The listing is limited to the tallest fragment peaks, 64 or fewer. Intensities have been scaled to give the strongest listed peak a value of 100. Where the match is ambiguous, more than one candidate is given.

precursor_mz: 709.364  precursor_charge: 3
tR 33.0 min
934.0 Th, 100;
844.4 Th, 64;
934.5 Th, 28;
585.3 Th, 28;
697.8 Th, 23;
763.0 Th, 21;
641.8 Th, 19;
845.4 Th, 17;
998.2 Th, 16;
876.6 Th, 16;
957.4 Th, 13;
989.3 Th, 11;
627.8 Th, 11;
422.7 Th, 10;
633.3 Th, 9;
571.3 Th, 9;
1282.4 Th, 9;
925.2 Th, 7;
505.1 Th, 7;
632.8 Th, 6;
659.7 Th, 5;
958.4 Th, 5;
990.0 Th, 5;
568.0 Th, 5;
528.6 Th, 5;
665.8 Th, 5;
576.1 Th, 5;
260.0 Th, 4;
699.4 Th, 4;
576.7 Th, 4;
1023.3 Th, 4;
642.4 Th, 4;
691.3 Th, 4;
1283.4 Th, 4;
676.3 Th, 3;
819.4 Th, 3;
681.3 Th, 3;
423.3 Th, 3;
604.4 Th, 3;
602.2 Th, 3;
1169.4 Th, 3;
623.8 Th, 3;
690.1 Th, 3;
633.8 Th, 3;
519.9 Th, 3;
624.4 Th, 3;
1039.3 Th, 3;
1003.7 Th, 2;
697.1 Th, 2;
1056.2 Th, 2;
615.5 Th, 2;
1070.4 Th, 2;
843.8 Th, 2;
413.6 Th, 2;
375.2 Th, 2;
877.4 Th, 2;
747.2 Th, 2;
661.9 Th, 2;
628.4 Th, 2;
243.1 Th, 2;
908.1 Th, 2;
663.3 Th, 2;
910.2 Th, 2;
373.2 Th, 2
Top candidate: MQDNITTDHIIPATSDILK [0.99]
Mods: none
Molecular formula: C91H152N24O32S
Share of listed intensity explained: 66%
Backbone bonds with an ion: 10 of 18
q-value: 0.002
Protein: Aconitase (can, Q9HMF1)
Residues whose order the peaks leave open: Q2-D3, T6-D8, P12-A13, T14-D16, I17-K19
Peak assignments:
934.0 Th, 100 = y17++ or b17++;
844.4 Th, 64 = y8;
934.5 Th, 28 = unassigned;
585.3 Th, 28 = b10++;
697.8 Th, 23 = unassigned;
763.0 Th, 21 = y14++;
641.8 Th, 19 = b11++;
845.4 Th, 17 = y8 iso1;
998.2 Th, 16 = y18++;
876.6 Th, 16 = y16++;
957.4 Th, 13 = y9;
989.3 Th, 11 = y18-H2O++ or y18-NH3++;
627.8 Th, 11 = unassigned;
422.7 Th, 10 = y8++;
633.3 Th, 9 = b11-NH3++ or b11-H2O++;
571.3 Th, 9 = unassigned;
1282.4 Th, 9 = b11;
925.2 Th, 7 = unassigned;
505.1 Th, 7 = unassigned;
632.8 Th, 6 = unassigned;
659.7 Th, 5 = unassigned;
958.4 Th, 5 = y9 iso1;
990.0 Th, 5 = unassigned;
568.0 Th, 5 = unassigned;
528.6 Th, 5 = b9++;
665.8 Th, 5 = unassigned;
576.1 Th, 5 = unassigned;
260.0 Th, 4 = unassigned;
699.4 Th, 4 = unassigned;
576.7 Th, 4 = unassigned;
1023.3 Th, 4 = unassigned;
642.4 Th, 4 = unassigned;
691.3 Th, 4 = unassigned;
1283.4 Th, 4 = b11 iso1;
676.3 Th, 3 = y6;
819.4 Th, 3 = y15++;
681.3 Th, 3 = unassigned;
423.3 Th, 3 = unassigned;
604.4 Th, 3 = y11++;
602.2 Th, 3 = b5;
1169.4 Th, 3 = b10;
623.8 Th, 3 = unassigned;
690.1 Th, 3 = unassigned;
633.8 Th, 3 = unassigned;
519.9 Th, 3 = unassigned;
624.4 Th, 3 = unassigned;
1039.3 Th, 3 = b9-NH3;
1003.7 Th, 2 = unassigned;
697.1 Th, 2 = unassigned;
1056.2 Th, 2 = b9;
615.5 Th, 2 = unassigned;
1070.4 Th, 2 = y10;
843.8 Th, 2 = unassigned;
413.6 Th, 2 = unassigned;
375.2 Th, 2 = unassigned;
877.4 Th, 2 = unassigned;
747.2 Th, 2 = unassigned;
661.9 Th, 2 = unassigned;
628.4 Th, 2 = unassigned;
243.1 Th, 2 = unassigned;
908.1 Th, 2 = unassigned;
663.3 Th, 2 = unassigned;
910.2 Th, 2 = unassigned;
373.2 Th, 2 = y3

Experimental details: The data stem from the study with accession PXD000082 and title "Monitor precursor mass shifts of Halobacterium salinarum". Species in the dataset: Halobacterium salinarum and Homo sapiens. Cells lysed; gas vesicles removed by flotation and ultracentrifugation (GV-depleted lysate); proteins trypsin-digested, C18 spin-column cleanup; LC-MS/MS on LTQ-Orbitrap XL, SEQUEST search. Conditions of this sample: strain: NRC-1; material: gas vesicle-depleted cell lysate; medium: complex Halobacterium medium with trace metals (CM+). Cleaved with trypsin. Peptide fragmentation: CID. Low-resolution MS/MS; allow 0.5 m/z on fragment masses.